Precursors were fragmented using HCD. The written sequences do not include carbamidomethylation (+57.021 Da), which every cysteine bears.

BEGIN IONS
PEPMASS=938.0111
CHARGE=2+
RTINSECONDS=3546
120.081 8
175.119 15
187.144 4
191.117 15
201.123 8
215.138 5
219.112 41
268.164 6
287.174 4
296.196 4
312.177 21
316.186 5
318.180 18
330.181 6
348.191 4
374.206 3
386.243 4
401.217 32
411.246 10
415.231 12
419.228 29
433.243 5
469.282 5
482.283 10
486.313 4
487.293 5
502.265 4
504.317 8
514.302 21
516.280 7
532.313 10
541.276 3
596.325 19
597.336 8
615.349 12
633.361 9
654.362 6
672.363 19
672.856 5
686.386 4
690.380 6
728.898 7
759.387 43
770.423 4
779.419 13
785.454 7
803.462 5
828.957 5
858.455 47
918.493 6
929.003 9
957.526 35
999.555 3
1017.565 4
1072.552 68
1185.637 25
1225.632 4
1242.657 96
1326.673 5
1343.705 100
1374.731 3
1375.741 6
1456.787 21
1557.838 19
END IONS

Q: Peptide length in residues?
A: The peptide is 17 residues long.

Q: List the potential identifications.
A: AFVTLTGLDVVYNAVHR - confident, 99%

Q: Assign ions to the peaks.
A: {"120.081": "immonium F", "175.119": "y1", "187.144": "internal TL-CO", "191.117": "a2", "201.123": "internal VT", "215.138": "internal TL", "219.112": "b2", "312.177": "y2", "316.186": "internal TLT", "318.180": "b3", "330.181": "internal FVT-H2O", "348.191": "internal FVT", "401.217": "b4-H2O", "411.246": "y3", "419.228": "b4", "482.283": "y4", "504.317": "a5", "514.302": "b5-H2O", "532.313": "b5", "596.325": "y5", "615.349": "b6-H2O", "633.361": "b6", "672.363": "y12++", "690.380": "b7", "728.898": "y13++", "759.387": "y6", "770.423": "y14-H2O++", "779.419": "y14++", "785.454": "b8-H2O", "803.462": "b8", "828.957": "y15++", "858.455": "y7", "918.493": "b9", "929.003": "precursor-H2O++", "957.526": "y8", "999.555": "b10-H2O", "1017.565": "b10", "1072.552": "y9", "1185.637": "y10", "1225.632": "y11-NH3", "1242.657": "y11", "1326.673": "y12-NH3", "1343.705": "y12", "1456.787": "y13", "1557.838": "y14"}

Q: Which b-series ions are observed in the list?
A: b2, b3, b4, b5, b6, b7, b8, b9 and b10.

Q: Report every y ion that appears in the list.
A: y1, y2, y3, y4, y5, y6, y7, y8, y9, y10, y11, y12, y13, y14 and y15.

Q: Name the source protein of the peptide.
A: Trafficking protein particle complex subunit 11 (TRAPPC11, Q7Z392), residues 18 to 34.